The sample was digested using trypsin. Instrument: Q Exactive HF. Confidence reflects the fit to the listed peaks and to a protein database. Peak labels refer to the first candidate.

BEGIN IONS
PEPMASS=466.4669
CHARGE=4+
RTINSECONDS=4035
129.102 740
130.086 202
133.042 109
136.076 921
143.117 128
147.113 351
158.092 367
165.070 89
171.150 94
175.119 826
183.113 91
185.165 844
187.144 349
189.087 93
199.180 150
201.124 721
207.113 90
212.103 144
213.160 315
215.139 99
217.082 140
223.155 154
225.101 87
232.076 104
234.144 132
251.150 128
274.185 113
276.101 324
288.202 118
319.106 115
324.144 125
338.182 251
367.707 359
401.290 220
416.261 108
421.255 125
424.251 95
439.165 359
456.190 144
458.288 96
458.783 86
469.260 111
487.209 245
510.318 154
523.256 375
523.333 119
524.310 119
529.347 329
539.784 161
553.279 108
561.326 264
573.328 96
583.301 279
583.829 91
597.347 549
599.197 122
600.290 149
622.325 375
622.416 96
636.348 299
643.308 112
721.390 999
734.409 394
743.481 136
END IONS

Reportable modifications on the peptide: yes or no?
Yes, modified as follows: oxidation on M1, carbamidomethylation on C4 and carbamidomethylation on C7.

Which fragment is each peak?
- 175.119: y1 +R
- 274.185: y2 +V
- 510.318: y4 +HV
- 597.347: y5 +S
- 734.409: y6 +H
- 367.707: y6^2
- 424.251: y7^2 +I
- 539.784: y9^2 +C[+57.0215]A
- 583.301: y10^2 +S
- 276.101: b2 +M[+15.9949]Q
- 439.165: b3 +Y
- 599.197: b4 +C[+57.0215]
- 158.092: y1-NH3
- 212.103: b2-CH4SO
- 319.106: int(SC[+57.0215]A)
- 338.182: int(IHS)
- 133.042: immonium C(cam)
- 136.076: immonium Y

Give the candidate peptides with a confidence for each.
M[+15.9949]QYC[+57.0215]VSC[+57.0215]AIHSHVVR (prob. 99%)

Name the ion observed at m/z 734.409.
It is y6 at m/z 734.409: the last 6 residues (HSHVVR), charge 1+.